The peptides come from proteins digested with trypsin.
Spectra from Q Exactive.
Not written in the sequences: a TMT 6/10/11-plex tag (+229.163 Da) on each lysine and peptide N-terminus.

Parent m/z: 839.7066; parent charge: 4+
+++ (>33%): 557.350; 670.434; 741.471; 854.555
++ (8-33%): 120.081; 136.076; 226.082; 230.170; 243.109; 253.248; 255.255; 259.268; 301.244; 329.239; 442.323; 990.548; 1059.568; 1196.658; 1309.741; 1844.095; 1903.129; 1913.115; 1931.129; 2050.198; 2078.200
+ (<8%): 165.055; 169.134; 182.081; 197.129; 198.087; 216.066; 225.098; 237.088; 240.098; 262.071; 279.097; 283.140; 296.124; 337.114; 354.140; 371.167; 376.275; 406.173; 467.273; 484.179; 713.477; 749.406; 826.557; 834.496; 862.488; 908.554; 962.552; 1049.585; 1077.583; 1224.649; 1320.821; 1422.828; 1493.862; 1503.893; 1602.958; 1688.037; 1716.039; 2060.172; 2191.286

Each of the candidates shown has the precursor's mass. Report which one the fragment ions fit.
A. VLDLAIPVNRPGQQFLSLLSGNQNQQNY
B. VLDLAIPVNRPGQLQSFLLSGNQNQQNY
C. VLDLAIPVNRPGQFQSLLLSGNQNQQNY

Option B.

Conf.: almost certain, 99%
Assigned peaks: imm. F at 120.08 | imm. Y at 136.08 | internal PV-28 at 169.13 | y1 at 182.08 | internal PV at 197.13 | intact tag at 230.17 | internal NQ at 243.11 | y2-17 at 279.10 | internal PGQ at 283.14 | y2 at 296.12 | a1 at 301.24 | b1 at 329.24 | internal QNQ at 371.17 | y3-18 at 406.17 | b2 at 442.32 | internal PVNR at 467.27 | b3 at 557.35 | b4 at 670.43 | a5 at 713.48 | b5 at 741.47 | a6 at 826.56 | b6 at 854.56 | b10 at 1320.82 | b13 at 1602.96 | a14 at 1688.04 | b14 at 1716.04 | b15 at 1844.10 | a16 at 1903.13 | b16-18 at 1913.12 | b16 at 1931.13 | a17 at 2050.20 | b17-18 at 2060.17 | b17 at 2078.20 | b18 at 2191.29